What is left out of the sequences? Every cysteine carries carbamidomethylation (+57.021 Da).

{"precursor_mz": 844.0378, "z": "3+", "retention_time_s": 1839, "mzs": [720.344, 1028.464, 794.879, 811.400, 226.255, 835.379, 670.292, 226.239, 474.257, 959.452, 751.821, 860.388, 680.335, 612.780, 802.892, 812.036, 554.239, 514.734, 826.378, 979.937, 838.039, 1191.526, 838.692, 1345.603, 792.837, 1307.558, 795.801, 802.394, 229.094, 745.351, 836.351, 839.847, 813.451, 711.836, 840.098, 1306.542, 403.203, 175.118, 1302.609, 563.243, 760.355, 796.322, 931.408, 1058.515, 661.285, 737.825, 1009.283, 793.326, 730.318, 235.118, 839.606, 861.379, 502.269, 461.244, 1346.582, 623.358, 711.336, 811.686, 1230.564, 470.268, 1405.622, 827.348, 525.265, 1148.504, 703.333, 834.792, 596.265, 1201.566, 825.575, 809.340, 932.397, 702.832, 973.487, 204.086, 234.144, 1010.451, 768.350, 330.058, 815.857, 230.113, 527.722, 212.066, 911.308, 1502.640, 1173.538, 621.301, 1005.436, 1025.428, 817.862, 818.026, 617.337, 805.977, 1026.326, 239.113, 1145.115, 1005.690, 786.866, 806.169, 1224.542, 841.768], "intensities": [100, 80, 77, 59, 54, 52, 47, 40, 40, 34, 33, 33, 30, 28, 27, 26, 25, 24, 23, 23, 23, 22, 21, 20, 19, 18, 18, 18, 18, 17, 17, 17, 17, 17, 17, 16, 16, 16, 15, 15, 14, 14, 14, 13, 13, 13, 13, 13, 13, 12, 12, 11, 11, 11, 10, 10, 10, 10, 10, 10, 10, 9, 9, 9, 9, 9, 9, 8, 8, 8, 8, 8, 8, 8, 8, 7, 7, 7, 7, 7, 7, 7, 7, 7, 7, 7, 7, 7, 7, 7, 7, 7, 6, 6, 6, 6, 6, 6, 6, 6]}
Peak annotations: 234.144 is y_2+ +SK | 470.268 is y_4+ +HV | 931.408 is y_9+ | 1028.464 is y_10+ +P | 514.734 is y_10++ | 1191.526 is y_11+ +Y | 596.265 is y_11++ | 1306.542 is y_12+ +D | 1405.622 is y_13+ +V | 979.937 is y_19++ | 1148.504 is y_21++ +RT[+79.9663] | 235.118 is b_2+ +HP | 527.722 is b_9++ | 563.243 is b_10++ +A | 1224.542 is b_11+ +V | 612.780 is b_11++ | 670.292 is b_12++ +D | 1502.640 is b_13+ +Y | 751.821 is b_13++ | 827.348 is y_8-NH3+ | 1010.451 is y_10-H2O+ | 730.318 is y_14-NH3++ | 474.257 is b_4-H3PO4+ | 836.351 is b_7-NH3+ | 554.239 is b_10-H2O++ | 621.301 is b_12-H3PO4++ | 661.285 is b_12-H2O++ | 702.832 is b_13-H3PO4++ | 794.879 is b_15-H3PO4++ | 838.039 is prec-H2O+++ | 703.333 is b_13-H3PO4++ isotope
Best candidate: HPRT[+79.9663]PPSNSAVDYPSGDSDHVSK [highly likely]
PTMs: phosphorylation on T4; Chemical formula: C103H157N32O41P; Mass error: -0.2 ppm; Intensity explained: 36%; Cleavages seen: 10 of 22; Observed mass: 2529.092 Da; Residues whose order the peaks leave open: H1-P2, R3-T4, P5-S9, S15-D19, H20-V21, S22-K23

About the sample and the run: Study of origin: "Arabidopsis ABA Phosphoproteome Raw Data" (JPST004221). The sample was obtained from Arabidopsis thaliana. Phosphopeptides enriched by HAMMOC (hydroxy acid-modified metal oxide chromatography); label-free quantification by data-dependent acquisition on a Q Exactive. Recorded for this sample: strain: Col-0; genotype: wild type; material: shoot; treatment: abscisic acid (ABA); dose: 50 µM; time: 90 min; extract: phosphopeptide enrichment (HAMMOC). The digestion used trypsin. Data were collected with HCD fragmentation on Q Exactive.